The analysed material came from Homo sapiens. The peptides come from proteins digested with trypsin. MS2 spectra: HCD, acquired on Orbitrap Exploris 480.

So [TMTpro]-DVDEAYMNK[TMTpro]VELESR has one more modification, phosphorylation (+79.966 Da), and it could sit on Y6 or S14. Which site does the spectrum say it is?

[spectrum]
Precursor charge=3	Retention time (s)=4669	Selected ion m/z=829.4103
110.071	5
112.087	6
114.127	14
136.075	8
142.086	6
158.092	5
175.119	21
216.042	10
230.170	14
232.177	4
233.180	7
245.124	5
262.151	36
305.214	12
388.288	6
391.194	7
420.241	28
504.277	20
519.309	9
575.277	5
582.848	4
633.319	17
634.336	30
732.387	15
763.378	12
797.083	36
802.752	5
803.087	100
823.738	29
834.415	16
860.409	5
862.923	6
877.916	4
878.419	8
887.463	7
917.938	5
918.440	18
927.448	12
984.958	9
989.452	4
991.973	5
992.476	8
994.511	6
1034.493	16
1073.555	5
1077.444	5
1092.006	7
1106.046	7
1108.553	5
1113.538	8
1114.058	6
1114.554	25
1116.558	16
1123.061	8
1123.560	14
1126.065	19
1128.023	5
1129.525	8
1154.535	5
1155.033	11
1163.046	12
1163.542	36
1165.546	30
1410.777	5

The observation of y2 at 262.151, y4 at 504.277 and y5 at 633.319 is consistent with Y6 and inconsistent with S14. The answer is Y6, corresponding to [TMTpro]-DVDEAY[Phospho]MNK[TMTpro]VELESR.

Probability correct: 0.99
Fragment matches: 112.087 imm R-NH3, 136.075 imm Y, 158.092 y1-NH3, 175.119 y1, 216.042 imm Y(ph), 245.124 y2-NH3, 262.151 y2, 305.214 cleaved tag, 391.194 y3, 420.241 b1, 504.277 y4, 519.309 b2, 582.848 y7 2+, 633.319 y5, 634.336 b3, 732.387 y6, 763.378 b4, 823.738 precursor-NH3 3+, 834.415 b5, 877.916 b9 2+, 878.419 b9 2+ iso1, 917.938 y12-H2O 2+, 918.440 b10-H2O 2+, 927.448 b10 2+, 991.973 b11 2+, 992.476 b11 2+ iso1, 1077.444 b6